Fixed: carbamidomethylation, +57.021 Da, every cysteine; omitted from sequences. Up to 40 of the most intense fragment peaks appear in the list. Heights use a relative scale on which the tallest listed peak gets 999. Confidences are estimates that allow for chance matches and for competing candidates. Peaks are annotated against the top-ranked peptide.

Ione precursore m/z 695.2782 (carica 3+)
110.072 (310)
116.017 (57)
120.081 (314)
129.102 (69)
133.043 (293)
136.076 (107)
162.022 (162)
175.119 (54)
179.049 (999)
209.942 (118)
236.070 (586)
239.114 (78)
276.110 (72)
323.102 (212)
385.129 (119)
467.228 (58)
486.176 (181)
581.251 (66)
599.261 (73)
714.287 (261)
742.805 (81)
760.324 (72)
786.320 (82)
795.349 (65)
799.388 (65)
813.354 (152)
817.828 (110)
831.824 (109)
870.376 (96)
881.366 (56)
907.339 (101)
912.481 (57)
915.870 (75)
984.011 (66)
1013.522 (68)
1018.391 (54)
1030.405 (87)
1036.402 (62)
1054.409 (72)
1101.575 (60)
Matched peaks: y1 = 179.049, y2 = 236.070, imm. F = 120.081, imm. H = 110.072, imm. C(cam) = 133.043, b6 = 714.287, y3 = 323.102, b4 = 486.176, b7 = 813.354, b3 = 385.129, b14^2 = 831.824, y8 = 907.339, b8 = 870.376, b9 = 1030.405, b13-18^2 = 742.805, int HT = 239.114, b16-18^2 = 915.870, b5 = 599.261, y9 = 1054.409, b5-18 = 581.251, b7-18 = 795.349, y9-18 = 1036.402, int HTLD = 467.228, b15^2 = 881.366
Candidate: SCHTLDVGCFSTHCVSGC
P(correct): 0.99
Lower-ranked matches: none found
Molecular formula: C82H126N26O30S4
Monoisotopic mass: 2082.8016 Da
Intensity explained: 78%
Bonds covered: 12 of 17
Organism: Homo sapiens

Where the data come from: In terms of species, the sample is from Homo sapiens. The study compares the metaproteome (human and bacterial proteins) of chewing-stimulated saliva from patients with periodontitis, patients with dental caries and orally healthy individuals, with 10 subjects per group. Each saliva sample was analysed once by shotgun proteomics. Sample details: material: stimulated saliva; extract: LysC and trypsin digest; method: nano-LC C18 reversed phase, Q Exactive HF, top12 DDA HCD. Dissociation method: HCD.